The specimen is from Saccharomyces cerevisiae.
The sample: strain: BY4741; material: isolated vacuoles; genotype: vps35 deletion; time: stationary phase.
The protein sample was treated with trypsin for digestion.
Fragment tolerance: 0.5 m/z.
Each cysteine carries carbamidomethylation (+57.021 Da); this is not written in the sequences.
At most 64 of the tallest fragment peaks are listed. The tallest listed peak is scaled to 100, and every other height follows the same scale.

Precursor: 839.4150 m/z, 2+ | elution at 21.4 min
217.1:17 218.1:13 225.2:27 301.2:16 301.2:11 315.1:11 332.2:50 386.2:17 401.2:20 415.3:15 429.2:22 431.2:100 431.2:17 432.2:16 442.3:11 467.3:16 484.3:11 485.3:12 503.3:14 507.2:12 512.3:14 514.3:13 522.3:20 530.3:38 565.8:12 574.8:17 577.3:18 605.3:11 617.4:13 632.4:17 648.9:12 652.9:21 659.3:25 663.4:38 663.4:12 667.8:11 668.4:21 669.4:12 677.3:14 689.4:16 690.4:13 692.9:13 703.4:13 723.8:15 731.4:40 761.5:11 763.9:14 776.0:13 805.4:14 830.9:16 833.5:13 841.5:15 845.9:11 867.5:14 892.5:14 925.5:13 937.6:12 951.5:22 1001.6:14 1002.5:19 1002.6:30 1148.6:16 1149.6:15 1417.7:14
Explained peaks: y_5 at 668.4; y_6 at 805.4; y_8 at 1001.6; y_9 at 1148.6; y_9++ at 574.8; y_12++ at 731.4; b_2 at 217.1; b_3 at 332.2; b_4 at 431.2; b_5 at 530.3; b_6 at 677.3; b_12 at 1417.7; y_4-H2O at 503.3; b_5-H2O at 512.3; b_6-H2O at 659.3; y_5 isotope at 669.4; y_9 isotope at 1149.6
Ranked matches:
1) DTDVVFPVHFLM[+15.9949]NK (0.99)
Molecular formula: C77H116N18O22S
Share of listed intensity explained: 37%
Bonds covered: 8 of 13
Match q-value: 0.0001
Taxon: Saccharomyces cerevisiae
Order taken from the database: D1-T2, P7-V8, F10-M12, N13-K14